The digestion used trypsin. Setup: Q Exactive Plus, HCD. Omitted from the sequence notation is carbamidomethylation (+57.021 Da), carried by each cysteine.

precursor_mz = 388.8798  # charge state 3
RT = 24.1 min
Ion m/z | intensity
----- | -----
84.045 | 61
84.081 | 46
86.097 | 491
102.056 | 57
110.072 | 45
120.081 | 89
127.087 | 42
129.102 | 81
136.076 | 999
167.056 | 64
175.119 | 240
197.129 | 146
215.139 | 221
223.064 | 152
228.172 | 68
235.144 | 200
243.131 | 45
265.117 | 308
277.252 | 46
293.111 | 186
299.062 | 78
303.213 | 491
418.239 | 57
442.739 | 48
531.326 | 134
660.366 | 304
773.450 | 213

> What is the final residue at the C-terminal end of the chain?
Arginine, symbol R.

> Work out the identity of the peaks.
175.119 is y(1) +R, 303.213 is y(2) +K, 418.239 is y(3) +D, 531.326 is y(4) +I, 660.366 is y(5) +E, 773.450 is y(6) +I, 235.144 is a(2), 215.139 is EI-CO internal, 243.131 is EI internal, 265.117 is YE-CO internal, 293.111 is YE internal, 84.045 is immonium E-H2O, 84.081 is immonium K-NH3, 86.097 is immonium L/I, 102.056 is immonium E, 136.076 is immonium Y

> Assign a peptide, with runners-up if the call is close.
VYEIEIDKR (99%)